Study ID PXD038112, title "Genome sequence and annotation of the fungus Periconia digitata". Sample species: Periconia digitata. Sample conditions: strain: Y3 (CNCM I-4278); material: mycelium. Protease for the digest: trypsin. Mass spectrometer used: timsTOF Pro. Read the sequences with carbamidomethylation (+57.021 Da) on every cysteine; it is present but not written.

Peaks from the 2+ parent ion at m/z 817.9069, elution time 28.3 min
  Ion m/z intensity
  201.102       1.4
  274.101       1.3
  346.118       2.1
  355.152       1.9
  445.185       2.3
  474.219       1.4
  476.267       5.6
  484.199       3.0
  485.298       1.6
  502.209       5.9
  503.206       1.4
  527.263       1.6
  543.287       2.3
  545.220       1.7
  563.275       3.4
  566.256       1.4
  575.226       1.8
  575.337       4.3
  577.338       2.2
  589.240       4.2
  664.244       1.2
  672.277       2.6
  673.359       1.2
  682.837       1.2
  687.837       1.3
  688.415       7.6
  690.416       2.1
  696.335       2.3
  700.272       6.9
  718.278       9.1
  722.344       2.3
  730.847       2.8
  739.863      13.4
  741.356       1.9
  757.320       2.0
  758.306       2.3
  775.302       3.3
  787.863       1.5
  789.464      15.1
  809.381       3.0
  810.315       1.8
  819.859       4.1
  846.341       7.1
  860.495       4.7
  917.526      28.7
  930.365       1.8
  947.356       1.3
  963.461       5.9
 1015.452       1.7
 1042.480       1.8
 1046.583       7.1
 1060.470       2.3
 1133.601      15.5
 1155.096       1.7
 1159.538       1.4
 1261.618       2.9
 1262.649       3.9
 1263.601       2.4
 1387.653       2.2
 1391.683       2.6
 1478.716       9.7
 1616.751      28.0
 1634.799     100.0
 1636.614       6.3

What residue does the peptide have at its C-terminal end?
Lysine, K.

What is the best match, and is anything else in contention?
GVSEESEGATIVDLTK (confident)

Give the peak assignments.
476.267: y4 | 575.337: y5 | 688.415: y6 | 789.464: y7 | 860.495: y8 | 917.526: y9 | 1046.583: y10 | 1133.601: y11 | 1262.649: y12 | 1391.683: y13 | 696.335: y13++ | 1478.716: y14 | 739.863: y14++ | 502.209: b5 | 589.240: b6 | 718.278: b7 | 775.302: b8 | 846.341: b9 | 1060.470: b11 | 1159.538: b12 | 1387.653: b14 | 687.837: y13-NH3++ | 730.847: y14-H2O++ | 355.152: b4-H2O | 484.199: b5-H2O | 700.272: b7-H2O | 1042.480: b11-H2O | 474.219: a5 | 809.381: parent-NH3++ | 1634.799: parent | 274.101: int(SEG)

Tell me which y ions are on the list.
y4, y5, y6, y7, y8, y9, y10, y11, y12, y13 and y14.

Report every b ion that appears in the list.
b5, b6, b7, b8, b9, b11, b12 and b14.

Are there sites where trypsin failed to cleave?
It has none.